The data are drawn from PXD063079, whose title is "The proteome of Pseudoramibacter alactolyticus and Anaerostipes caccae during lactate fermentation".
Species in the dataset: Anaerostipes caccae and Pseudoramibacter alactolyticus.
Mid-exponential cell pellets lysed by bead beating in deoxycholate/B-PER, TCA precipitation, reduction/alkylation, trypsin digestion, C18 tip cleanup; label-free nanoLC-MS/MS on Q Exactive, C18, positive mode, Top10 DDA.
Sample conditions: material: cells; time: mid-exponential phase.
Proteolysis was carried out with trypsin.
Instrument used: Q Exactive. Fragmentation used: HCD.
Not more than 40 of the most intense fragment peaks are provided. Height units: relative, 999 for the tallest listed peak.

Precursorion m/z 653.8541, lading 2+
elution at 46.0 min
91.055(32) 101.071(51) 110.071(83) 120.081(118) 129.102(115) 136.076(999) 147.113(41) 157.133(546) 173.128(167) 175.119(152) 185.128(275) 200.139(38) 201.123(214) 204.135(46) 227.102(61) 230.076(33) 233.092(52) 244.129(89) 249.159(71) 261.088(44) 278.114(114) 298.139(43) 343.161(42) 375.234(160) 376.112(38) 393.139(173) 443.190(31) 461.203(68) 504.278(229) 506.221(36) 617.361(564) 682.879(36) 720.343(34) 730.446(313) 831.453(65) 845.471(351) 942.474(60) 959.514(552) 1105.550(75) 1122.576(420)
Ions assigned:
- 175.119: y1
- 375.234: y3
- 504.278: y4
- 617.361: y5
- 730.446: y6
- 845.471: y7
- 959.514: y8
- 1122.576: y9
- 185.128: b2
- 1105.550: y9-NH3
- 157.133: a2
- 173.128: internal TV-CO
- 201.123: internal TV
- 230.076: internal ND
- 278.114: internal YN
- 343.161: internal NDI
- 393.139: internal YND
- 506.221: internal LYND
- 136.076: immonium Y
First choice: ALYNDILETVR
Chance of being right: 0.99
PTMs: none | Error: +0.6 ppm | Cleavages seen: 8 of 10 | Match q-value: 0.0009 | Source protein: UPF0210 protein HMP0721_0436 (HMP0721_0436, E6MEK3) | Organism: Pseudoramibacter alactolyticus | Observed mass: 1305.694 Da | Residues the ladder does not order: A1-L2, T9-V10